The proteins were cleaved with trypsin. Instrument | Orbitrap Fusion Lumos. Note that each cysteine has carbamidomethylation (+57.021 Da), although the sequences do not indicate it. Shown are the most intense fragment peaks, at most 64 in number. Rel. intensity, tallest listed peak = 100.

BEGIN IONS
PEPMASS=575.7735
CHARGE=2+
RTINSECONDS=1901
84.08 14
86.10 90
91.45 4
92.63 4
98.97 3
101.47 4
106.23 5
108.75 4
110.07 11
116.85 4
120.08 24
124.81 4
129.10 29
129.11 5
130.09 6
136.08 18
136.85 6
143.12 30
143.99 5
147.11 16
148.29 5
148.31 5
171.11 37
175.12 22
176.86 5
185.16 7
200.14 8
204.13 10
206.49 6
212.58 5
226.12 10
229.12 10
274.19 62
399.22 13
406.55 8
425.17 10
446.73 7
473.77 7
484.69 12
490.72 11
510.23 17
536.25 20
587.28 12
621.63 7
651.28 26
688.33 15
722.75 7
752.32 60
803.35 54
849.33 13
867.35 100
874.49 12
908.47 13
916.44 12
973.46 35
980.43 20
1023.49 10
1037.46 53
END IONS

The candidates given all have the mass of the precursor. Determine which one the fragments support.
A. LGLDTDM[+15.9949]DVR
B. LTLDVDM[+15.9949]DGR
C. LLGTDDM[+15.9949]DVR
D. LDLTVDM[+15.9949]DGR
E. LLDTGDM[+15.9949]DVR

Best fit: A
For the b and y ions, the match counts are 11 for A, 2 for B, 6 for C, 3 for D and 5 for E.

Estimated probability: 0.99
Interpreted peaks: {"immonium L/I": 86.10, "a(2)": 143.12, "b(2)": 171.11, "y(1)": 175.12, "int LD": 229.12, "y(2)": 274.19, "b(4)": 399.22, "y(7)-18(2+)": 425.17, "y(8)(2+)": 490.72, "y(9)-18(2+)": 510.23, "y(4)": 536.25, "y(5)-64": 587.28, "y(5)": 651.28, "y(6)-64": 688.33, "y(6)": 752.32, "y(7)-64": 803.35, "y(7)-18": 849.33, "y(7)": 867.35, "y(8)-64": 916.44, "y(9)-64": 973.46, "y(8)": 980.43, "y(9)": 1037.46}